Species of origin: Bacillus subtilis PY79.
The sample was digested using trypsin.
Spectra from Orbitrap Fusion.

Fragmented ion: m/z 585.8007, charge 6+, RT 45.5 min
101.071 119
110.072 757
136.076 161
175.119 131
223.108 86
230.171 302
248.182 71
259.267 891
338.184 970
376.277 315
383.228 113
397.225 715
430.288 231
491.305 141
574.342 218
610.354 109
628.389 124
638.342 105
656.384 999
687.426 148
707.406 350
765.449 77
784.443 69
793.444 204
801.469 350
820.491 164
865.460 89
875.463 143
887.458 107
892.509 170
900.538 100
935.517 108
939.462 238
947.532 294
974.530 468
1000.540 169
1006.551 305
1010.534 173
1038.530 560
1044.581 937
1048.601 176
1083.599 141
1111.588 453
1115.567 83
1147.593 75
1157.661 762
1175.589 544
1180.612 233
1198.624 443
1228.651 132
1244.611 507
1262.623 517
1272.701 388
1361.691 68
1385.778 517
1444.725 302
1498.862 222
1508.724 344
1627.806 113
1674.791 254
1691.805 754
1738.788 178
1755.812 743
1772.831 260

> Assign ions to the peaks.
y1+ 175.119
y2+ 338.184
y5+ 947.532
y6+ 1044.581
y7+ 1157.661
y8+ 1272.701
y9+ 1385.778
y10+ 1498.862
b6+ 939.462
b7+ 1038.530
b8+ 1175.589
b9+ 1262.623
b13+ 1755.812
y4-NH3+ 793.444
y4-NH3++ 397.225
b6-CH4SO+ 875.463
b7-CH4SO+ 974.530
b8-CH4SO+ 1111.588
b9-CH4SO+ 1198.624
b9-H2O+ 1244.611
b10-CH4SO+ 1361.691
b11-H2O+ 1508.724
b13-CH4SO+ 1691.805
b13-NH3+ 1738.788
a7+ 1010.534
a8+ 1147.593
int HK(tmt)D 610.354
int PHK(tmt)D 707.406
immonium Q 101.071
immonium H 110.072
immonium Y 136.076
intact tag 230.171

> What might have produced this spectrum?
{"(tmt)-RGM(ox)M(ox)TTVHSYTNDQQILDLPHK(tmt)DYR": "firm, 99%"}
Apparently also in the isolation window: (tmt)-SLPEHVNLM(ox)DK(tmt), charge 3, m/z 586.33; its peaks: y1+ 376.277, b2+ 430.288, y2+ 491.305, y3+ 638.342, b4+ 656.384, b6+ 892.509, b7+ 1006.551